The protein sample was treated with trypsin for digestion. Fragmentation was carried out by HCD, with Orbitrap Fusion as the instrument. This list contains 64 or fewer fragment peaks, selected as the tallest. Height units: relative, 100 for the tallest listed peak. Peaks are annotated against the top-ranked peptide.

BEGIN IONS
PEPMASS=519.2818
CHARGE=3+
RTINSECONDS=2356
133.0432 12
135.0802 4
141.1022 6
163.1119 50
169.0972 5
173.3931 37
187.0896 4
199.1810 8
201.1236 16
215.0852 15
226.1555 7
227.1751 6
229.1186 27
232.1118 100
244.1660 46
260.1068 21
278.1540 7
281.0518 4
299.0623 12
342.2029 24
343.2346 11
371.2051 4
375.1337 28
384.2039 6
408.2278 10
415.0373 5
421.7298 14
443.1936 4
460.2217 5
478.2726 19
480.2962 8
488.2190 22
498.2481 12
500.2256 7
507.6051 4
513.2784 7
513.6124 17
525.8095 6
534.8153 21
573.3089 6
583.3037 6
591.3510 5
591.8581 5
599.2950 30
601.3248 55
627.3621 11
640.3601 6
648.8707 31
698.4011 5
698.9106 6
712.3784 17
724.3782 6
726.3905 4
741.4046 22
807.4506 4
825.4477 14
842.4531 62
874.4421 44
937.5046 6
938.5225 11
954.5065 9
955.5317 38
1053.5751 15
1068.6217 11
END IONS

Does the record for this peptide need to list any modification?
Yes: carbamidomethylation on C1.

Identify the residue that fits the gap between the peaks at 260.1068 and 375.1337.
The residue mass of aspartate (D) is 115.0269, which matches the gap of 115.0269.

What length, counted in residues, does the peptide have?
13 residues.

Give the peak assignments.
{"y2": 244.1660, "y3": 343.2346, "y4": 480.2962, "y5": 627.3621, "y6": 741.4046, "y6^2": 371.2051, "y7": 842.4531, "y7^2": 421.7298, "y8": 955.5317, "y8^2": 478.2726, "y9": 1068.6217, "y9^2": 534.8153, "y10^2": 591.3510, "y11^2": 648.8707, "y12^2": 698.4011, "b2": 260.1068, "b3": 375.1337, "b4": 488.2190, "y2-H2O": 226.1555, "y6-NH3": 724.3782, "y9-H2O^2": 525.8095, "y11-NH3^2": 640.3601, "a1": 133.0432, "a2": 232.1118, "a4": 460.2217, "prec-H2O^3": 513.2784, "prec-NH3^3": 513.6124, "LL-CO internal": 199.1810, "DL-CO internal": 201.1236, "LL internal": 227.1751, "DL internal": 229.1186, "DLL internal": 342.2029, "FHV internal": 384.2039, "NFHV internal": 498.2481, "TNFH internal": 500.2256, "y10^2+i": 591.8581}

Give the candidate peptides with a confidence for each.
C(cam)VDLLLTNFHVPK (confidence 99%)

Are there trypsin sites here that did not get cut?
It has none.